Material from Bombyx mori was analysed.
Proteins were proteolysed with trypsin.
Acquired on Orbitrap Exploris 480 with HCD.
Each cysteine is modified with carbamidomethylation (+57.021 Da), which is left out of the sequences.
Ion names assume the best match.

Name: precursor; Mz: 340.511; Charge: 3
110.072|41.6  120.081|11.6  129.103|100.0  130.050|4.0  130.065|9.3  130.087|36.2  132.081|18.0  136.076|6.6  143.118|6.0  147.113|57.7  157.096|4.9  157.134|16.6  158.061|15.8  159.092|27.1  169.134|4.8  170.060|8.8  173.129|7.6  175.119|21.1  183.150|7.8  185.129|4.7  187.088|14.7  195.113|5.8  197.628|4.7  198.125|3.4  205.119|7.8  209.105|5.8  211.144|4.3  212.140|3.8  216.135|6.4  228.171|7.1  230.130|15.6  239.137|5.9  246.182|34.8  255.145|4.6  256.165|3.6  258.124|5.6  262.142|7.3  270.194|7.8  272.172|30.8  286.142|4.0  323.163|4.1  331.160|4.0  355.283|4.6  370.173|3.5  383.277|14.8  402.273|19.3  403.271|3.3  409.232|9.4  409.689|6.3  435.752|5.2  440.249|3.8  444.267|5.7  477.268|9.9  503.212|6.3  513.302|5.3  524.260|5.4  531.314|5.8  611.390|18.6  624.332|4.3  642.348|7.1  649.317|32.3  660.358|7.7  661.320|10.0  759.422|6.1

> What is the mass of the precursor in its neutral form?
Subtract 1.00728 from the m/z and multiply the result by 3: 1018.511 Da.

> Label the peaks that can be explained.
129.103 -> y1-H2O; 130.087 -> y1-NH3; 147.113 -> y1; 157.134 -> a2; 159.092 -> imm(W); 185.129 -> b2; 230.130 -> y4-H2O^2+; 239.137 -> y4^2+; 262.142 -> y2; 331.160 -> int(DSK); 409.689 -> y7-NH3^2+; 477.268 -> y4; 649.317 -> y6

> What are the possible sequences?
LAWGDSKDK (very strong)
Further peaks fit a co-eluting peptide: RLLLDHPR/3 at m/z 340.54, with 175.119 -> y1; 270.194 -> b2; 272.172 -> y2; 383.277 -> b3; 409.232 -> y3; 524.260 -> y4; 611.390 -> b5